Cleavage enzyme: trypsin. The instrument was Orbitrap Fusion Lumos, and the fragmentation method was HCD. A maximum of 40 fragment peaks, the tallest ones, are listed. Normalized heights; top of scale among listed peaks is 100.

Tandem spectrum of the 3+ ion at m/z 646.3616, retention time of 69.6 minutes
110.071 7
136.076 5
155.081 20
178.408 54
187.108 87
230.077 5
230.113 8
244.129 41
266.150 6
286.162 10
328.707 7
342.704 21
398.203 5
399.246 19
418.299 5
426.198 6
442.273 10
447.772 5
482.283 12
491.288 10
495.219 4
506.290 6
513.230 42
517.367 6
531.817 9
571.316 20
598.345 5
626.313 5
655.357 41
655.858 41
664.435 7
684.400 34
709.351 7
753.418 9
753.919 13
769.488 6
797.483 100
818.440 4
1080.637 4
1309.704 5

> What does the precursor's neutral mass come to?
By the relation M = (m/z − 1.00728) × 3, M is 1936.063 Da.

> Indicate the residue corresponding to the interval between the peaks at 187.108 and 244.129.
With a residue mass of 57.021, glycine (G) matches the gap of 57.021.

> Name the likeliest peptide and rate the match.
1. [TMTpro]-HELLPSVNDITAVGPA [99%]

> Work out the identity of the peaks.
  110.07 H immonium
  155.08 internal GP
  187.11 y2
  230.08 internal ND
  244.13 y3
  286.16 b2^2+
  342.70 b3^2+
  398.20 internal PSVN
  399.25 b4^2+
  442.27 b1
  447.77 b5^2+
  482.28 b6-H2O^2+
  491.29 b6^2+
  513.23 internal PSVND
  531.82 b7-H2O^2+
  571.32 b2
  626.31 internal PSVNDI
  655.36 b9^2+
  655.86 b9^2+ isotope
  684.40 b3
  753.42 b11-H2O^2+
  753.92 b11-H2O^2+ isotope
  769.49 a4
  797.48 b4
  1080.64 b7
  1309.70 b9

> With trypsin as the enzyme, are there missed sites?
None were missed.

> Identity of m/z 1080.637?
The peak at m/z 1080.637 comes from b7, that is, the first 7 residues (HELLPSV), charge 1+.